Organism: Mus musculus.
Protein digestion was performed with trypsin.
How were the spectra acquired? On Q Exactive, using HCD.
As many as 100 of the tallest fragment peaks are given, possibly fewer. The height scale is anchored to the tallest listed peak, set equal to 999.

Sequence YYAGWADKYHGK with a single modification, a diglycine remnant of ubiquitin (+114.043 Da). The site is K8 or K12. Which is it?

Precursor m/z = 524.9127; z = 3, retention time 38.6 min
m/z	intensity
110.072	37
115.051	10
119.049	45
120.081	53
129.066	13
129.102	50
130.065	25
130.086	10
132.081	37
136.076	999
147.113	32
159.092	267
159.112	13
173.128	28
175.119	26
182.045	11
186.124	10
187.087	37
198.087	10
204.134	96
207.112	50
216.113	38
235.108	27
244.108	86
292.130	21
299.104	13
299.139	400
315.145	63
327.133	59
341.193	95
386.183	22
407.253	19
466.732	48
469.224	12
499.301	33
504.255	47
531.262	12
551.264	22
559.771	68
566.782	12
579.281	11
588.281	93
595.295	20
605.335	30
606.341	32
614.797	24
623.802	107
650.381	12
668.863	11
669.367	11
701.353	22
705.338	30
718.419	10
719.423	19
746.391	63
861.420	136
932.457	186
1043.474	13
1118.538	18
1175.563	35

site: K8 | peptide: YYAGWADK[+114.0429]YHGK. y2 at 204.134, y3 at 341.193 and y4 at 504.255 can be matched with the modification on K8, but not with it on K12.

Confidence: 0.99
Ion assignments:
| m/z | ion |
|---|---|
| 147.113 | y1 |
| 204.134 | y2 |
| 341.193 | y3 |
| 504.255 | y4 |
| 746.391 | y5 |
| 861.420 | y6 |
| 932.457 | y7 |
| 466.732 | y7²⁺ |
| 1118.538 | y8 |
| 559.771 | y8²⁺ |
| 1175.563 | y9 |
| 588.281 | y9²⁺ |
| 623.802 | y10²⁺ |
| 705.338 | y11²⁺ |
| 327.133 | b2 |
| 129.102 | y1-H2O |
| 130.086 | y1-NH3 |
| 186.124 | y2-H2O |
| 551.264 | y8-NH3²⁺ |
| 579.281 | y9-H2O²⁺ |
| 614.797 | y10-H2O²⁺ |
| 299.139 | a2 |
| 129.066 | int(AG) |
| 207.112 | int(YA-CO) |
| 216.113 | int(GW-CO) |
| 235.108 | int(YA) |
| 244.108 | int(GW) |
| 292.130 | int(YAG) |
| 315.145 | int(AGW) |
| 386.183 | int(AGWA) |
| 110.072 | H immonium |
| 136.076 | Y immonium |
| 159.092 | W immonium |